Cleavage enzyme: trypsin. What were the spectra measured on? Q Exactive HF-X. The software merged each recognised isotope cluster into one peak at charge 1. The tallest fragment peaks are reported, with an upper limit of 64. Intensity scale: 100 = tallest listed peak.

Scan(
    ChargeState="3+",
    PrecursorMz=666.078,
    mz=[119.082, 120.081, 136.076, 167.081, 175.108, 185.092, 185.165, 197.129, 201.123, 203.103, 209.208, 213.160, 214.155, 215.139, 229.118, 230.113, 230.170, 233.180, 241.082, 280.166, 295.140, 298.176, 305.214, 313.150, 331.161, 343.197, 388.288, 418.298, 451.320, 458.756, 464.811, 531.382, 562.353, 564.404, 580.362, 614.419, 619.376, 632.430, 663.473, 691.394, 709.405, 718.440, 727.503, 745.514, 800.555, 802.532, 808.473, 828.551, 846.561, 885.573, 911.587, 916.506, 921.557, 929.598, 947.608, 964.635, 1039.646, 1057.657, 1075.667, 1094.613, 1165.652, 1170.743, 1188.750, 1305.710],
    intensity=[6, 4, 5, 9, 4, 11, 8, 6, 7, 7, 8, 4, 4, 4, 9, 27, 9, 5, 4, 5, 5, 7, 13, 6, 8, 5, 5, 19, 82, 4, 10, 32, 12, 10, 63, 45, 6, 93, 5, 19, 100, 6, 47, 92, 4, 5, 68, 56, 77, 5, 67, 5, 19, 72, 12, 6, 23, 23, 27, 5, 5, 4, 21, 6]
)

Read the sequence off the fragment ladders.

A neutral mass of 1995.212 Da follows from the precursor at m/z 666.078 with charge 3+.

y series, read from the C-terminus, beginning at water plus a proton (19.018):
y1 451.320: +432.302 = K(+304.21)
y2 580.362: +129.042 = E
y3 709.405: +129.043 = E
y4 808.473: +99.068 = V
y5 921.557: +113.084 = L/I
Subtracting the last y ion from MH+: 1074.66 = an unresolved gap

The b-ion series, read from the N-terminus, with a start of 1.007 (one proton):
b1 418.298: +417.291 = L/I with the terminal +304.21
b2 531.382: +113.084 = L/I
b3 632.430: +101.048 = T
b4 745.514: +113.084 = L/I
b5 846.561: +101.047 = T
b6 947.608: +101.047 = T
b7 1075.667: +128.059 = Q
b8 1188.750: +113.083 = L/I

Match: (+304.21)-LLTLTTQLVEEK(+304.21), calculated mass 1995.211 Da. The ladders do not distinguish L from I.

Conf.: high
Marked peaks: y1 at 451.320; y2 at 580.362; y3 at 709.405; y4 at 808.473; y5 at 921.557; b1 at 418.298; b2 at 531.382; b3 at 632.430; b4 at 745.514; b5 at 846.561; b6 at 947.608; b7 at 1075.667; b8 at 1188.750; y2-H2O at 562.353; y3-H2O at 691.394; b3-H2O at 614.419; b4-H2O at 727.503; b5-H2O at 828.551; b6-H2O at 929.598; b7-H2O at 1057.657; b8-H2O at 1170.743; int. TT-CO at 175.108; int. TT-H2O at 185.092; int. LV-CO at 185.165; int. LT-H2O at 197.129; int. VE-CO at 201.123; int. TT at 203.103; int. LV at 213.160; int. LT at 215.139; int. VE at 229.118; int. TQ at 230.113; int. TTQ-H2O at 313.150; int. TTQ at 331.161; int. TQL at 343.197; tag ion at 305.214